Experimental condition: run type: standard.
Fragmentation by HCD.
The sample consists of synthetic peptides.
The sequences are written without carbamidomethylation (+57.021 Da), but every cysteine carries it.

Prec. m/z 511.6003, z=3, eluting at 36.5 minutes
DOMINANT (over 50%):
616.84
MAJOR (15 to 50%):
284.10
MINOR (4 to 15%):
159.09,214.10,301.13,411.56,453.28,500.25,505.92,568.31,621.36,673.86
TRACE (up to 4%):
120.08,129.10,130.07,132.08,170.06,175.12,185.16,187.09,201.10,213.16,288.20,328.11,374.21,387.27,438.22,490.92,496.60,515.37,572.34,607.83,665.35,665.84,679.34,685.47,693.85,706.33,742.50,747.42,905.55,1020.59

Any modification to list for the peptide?
No, there is none to report.

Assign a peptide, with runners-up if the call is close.
WNPDDYGGIKVIR (99%)

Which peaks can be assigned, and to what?
immonium W	159.09
y1+	175.12
internal-VI-CO	185.16
internal-VI	213.16
b2-NH3+	284.10
y2+	288.20
b2+	301.13
internal-PDD	328.11
y3+	387.27
y11+++	411.56
y8++	453.28
precursor-NH3+++	505.92
y4+	515.37
y10++	568.31
y11-H2O++	607.83
y11++	616.84
y12-NH3++	665.35
y12++	673.86
y6+	685.47
y7+	742.50
y8+	905.55
y9+	1020.59